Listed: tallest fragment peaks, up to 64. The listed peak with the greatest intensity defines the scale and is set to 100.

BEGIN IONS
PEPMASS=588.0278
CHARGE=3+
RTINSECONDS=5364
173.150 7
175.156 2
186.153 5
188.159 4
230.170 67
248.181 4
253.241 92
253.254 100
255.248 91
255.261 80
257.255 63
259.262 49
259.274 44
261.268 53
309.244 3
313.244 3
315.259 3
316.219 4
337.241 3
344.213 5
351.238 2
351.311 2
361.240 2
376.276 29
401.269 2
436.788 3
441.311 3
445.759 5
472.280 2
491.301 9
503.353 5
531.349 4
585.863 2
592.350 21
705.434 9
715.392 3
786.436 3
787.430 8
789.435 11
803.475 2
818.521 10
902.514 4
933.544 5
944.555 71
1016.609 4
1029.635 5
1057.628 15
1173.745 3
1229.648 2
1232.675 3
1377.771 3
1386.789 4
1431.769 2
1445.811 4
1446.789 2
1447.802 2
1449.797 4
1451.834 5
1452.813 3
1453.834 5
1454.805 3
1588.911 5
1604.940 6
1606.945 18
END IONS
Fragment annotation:
- 230.170: whole tag
- 316.219: a1+
- 344.213: b1+
- 351.238: b2++
- 376.276: y1+
- 491.301: y2+
- 585.863: b6++
- 592.350: y3+
- 705.434: y4+
- 818.521: y5+
- 933.544: y6+
- 944.555: b4+
- 1386.789: b8+
Candidates, best first:
1. (tmt)-NK(tmt)QDLLTDK(tmt), probability 99%
Mods: a TMT 6/10/11-plex tag on the N-terminus, a TMT 6/10/11-plex tag on K2 and a TMT 6/10/11-plex tag on K9
Molecular formula: C69[13C]12H139N16[15N]3O23
Calculated mass: 1761.0605 Da
Error: +0.6 ppm
Matched intensity: 24%
Bond coverage: 8 of 8
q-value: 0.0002
Protein match: Oligosaccharyltransferase complex subunit gamma (MGAL_10B039783, A0A8B6DQT8)
Location: 32-40
Organism: Mytilus galloprovincialis
Observed mass: 1761.062 Da

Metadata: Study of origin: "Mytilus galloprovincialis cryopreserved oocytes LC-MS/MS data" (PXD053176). The biological source of the sample is Mytilus galloprovincialis. Sample conditions: material: oocytes; multiplexed conditions: seawater control, DMSO 1.5 M, ethylene glycol 1.5 M, each cryoprotectant with flash freezing or monitored slow freezing; fraction: 5. Proteins were subjected to digestion with trypsin. The peptides were measured on LTQ Orbitrap Elite.